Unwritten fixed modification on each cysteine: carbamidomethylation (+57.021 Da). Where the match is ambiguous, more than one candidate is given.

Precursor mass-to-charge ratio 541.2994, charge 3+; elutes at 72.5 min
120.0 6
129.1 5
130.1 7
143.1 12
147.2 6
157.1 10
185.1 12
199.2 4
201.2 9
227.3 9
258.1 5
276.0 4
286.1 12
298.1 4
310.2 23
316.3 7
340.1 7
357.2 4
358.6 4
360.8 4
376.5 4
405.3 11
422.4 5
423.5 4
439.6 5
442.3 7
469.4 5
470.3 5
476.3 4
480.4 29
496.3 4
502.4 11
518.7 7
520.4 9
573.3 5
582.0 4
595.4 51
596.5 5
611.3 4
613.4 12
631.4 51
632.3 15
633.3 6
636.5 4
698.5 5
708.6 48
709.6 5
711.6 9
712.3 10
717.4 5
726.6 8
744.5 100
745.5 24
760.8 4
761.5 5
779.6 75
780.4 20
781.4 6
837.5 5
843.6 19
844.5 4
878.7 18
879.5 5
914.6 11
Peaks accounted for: y1 +K at 147.2 | y2 +Y at 310.2 | y4 +GL at 480.4 | y5 +D at 595.4 | y6 +I at 708.6 | y7 +A at 779.6 | y8 +V at 878.7 | b3 +KFE at 405.3 | b4 +P at 502.4 | b5 +E at 631.4 | b5 2+ at 316.3 | b6 +L at 744.5 | b7 +V at 843.6 | b7 2+ at 422.4 | b8 +A at 914.6 | b5-H2O at 613.4 | b6-H2O at 726.6 | y5 iso1 at 596.5 | b5 iso1 at 632.3 | y6 iso1 at 709.6 | b6 iso1 at 745.5 | y7 iso1 at 780.4 | b7 iso1 at 844.5 | y8 iso1 at 879.5
Candidate: KFEPELVAIDGLYK
Confidence in the match: 99%
Not ruled out: none close
PTMs: none
Calculated monoisotopic mass: 1620.8763 Da
Intensity explained: 70%
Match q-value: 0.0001
Taxon: Methylorubrum extorquens
Order not shown by the fragments: K1-E3, G11-L12

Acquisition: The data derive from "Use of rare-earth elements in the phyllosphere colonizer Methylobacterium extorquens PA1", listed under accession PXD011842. This one is from Methylorubrum extorquens PA1. Recorded for this sample: strain: PA1; material: bacterial cells. For digestion, trypsin was used. Acquisition details: instrument Orbitrap Fusion, fragmentation HCD. MS2 resolution: low (0.5 m/z tolerance).